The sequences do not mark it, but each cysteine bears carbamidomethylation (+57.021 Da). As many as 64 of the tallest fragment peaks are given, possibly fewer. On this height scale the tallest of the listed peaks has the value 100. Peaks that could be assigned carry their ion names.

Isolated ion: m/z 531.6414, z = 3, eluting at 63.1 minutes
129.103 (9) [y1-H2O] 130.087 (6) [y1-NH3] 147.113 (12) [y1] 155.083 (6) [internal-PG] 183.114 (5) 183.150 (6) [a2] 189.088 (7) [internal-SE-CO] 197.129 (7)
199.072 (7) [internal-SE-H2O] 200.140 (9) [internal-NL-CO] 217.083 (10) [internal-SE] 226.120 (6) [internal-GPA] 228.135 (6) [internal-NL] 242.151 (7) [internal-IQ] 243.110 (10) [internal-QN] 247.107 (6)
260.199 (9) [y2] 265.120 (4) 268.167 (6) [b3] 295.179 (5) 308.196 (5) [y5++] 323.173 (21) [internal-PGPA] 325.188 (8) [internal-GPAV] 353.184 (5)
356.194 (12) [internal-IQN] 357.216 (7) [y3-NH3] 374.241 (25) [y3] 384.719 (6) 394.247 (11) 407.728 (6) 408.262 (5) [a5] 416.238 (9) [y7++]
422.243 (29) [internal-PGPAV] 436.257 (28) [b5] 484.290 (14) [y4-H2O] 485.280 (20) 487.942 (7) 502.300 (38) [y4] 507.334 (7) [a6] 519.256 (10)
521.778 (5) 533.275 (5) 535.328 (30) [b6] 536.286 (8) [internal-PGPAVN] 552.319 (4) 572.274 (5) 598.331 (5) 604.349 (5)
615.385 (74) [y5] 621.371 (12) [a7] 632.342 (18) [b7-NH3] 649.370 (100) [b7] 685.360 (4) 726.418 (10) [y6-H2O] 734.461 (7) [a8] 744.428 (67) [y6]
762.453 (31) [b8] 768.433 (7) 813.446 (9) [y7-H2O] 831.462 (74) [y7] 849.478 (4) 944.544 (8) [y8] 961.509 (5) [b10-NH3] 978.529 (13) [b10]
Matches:
1. LPGPAVNLSEIQNIK: firm, 98%
Mods: none
Molecular formula: C71H121N19O22
Calculated monoisotopic mass: 1591.8934 Da
Mass error: +5.7 ppm
Explained intensity: 85%
Protein match: Small muscular protein (SMPX, Q9UHP9)
Residues: 63-77
Protein's organism: Homo sapiens

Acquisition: Source species: Homo sapiens. The sample was digested using trypsin. The data were collected using HCD fragmentation.